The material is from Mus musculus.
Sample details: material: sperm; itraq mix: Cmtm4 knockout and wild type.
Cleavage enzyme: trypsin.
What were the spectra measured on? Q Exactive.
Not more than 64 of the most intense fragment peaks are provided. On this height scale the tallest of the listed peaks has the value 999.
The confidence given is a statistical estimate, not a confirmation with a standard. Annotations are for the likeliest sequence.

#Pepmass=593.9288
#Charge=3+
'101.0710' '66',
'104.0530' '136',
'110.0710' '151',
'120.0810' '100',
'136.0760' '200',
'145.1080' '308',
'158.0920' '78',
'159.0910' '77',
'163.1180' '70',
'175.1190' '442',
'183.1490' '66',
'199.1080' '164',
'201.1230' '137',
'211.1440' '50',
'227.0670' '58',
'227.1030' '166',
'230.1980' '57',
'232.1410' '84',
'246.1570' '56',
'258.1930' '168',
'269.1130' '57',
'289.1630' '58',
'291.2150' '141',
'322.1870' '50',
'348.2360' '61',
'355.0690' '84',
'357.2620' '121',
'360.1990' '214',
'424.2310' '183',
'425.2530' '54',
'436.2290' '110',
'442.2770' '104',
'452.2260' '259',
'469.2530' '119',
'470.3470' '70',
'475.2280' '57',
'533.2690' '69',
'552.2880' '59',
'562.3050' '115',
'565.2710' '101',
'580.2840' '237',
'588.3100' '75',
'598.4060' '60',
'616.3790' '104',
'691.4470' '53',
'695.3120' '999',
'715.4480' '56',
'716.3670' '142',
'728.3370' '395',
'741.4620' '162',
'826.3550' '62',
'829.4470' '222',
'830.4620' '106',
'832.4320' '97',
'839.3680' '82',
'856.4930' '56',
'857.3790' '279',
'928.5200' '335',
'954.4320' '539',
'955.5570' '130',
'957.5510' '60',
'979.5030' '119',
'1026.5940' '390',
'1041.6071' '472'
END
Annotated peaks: {"175.1190": "y1+", "322.1870": "y2+", "436.2290": "y3+", "565.2710": "y4+", "728.3370": "y5+", "857.3790": "y6+", "954.4320": "y7+", "232.1410": "b1+", "289.1630": "b2+", "452.2260": "b3+", "580.2840": "b4+", "695.3120": "b5+", "826.3550": "b6+", "158.0920": "y1-NH3+", "839.3680": "y6-H2O+", "424.2310": "a3+", "552.2880": "a4+", "199.1080": "int. PE-CO", "227.1030": "int. PE", "101.0710": "Imm-Q", "104.0530": "Imm-M", "120.0810": "Imm-F", "136.0760": "Imm-Y", "145.1080": "cleaved tag"}
ID: [iTRAQ4plex]-SGYQDMPEYENFR (confidence 99%)
Theoretical neutral mass: 1778.7692 Da
Precursor error: -2.6 ppm
Bonds covered: 12 of 12
Protein: Protein transport protein Sec23A (Sec23a, Q01405)
Neutral mass: 1778.765 Da